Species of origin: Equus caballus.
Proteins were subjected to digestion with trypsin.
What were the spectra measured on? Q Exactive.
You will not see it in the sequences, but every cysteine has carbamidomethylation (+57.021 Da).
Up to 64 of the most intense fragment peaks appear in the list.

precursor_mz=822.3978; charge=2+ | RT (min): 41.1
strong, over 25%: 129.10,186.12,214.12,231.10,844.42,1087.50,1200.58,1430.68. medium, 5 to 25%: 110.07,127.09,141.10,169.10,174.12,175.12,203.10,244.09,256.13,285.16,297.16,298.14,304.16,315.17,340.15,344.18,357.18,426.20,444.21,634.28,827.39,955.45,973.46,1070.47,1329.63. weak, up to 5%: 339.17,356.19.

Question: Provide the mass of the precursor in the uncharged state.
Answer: 1642.781 Da, from (m/z − 1.00728) × 2.

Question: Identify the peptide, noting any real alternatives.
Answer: NVTELNEPLSNEER
Probability correct: 99%

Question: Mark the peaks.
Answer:
175.12	y1
304.16	y2
634.28	y5
844.42	y7
973.46	y8
1087.50	y9
1200.58	y10
1329.63	y11
1430.68	y12
214.12	b2
315.17	b3
444.21	b4
827.39	y7-NH3
955.45	y8-H2O
1070.47	y9-NH3
297.16	b3-H2O
298.14	b3-NH3
426.20	b4-H2O
186.12	a2
203.10	int(TE-CO)
231.10	int(TE)
244.09	int(NE)
339.17	int(ELN-H2O)
344.18	int(TEL)
357.18	int(ELN)

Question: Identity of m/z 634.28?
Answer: At m/z 634.28 the ion is y5, which denotes the last 5 residues (SNEER), charge 1+.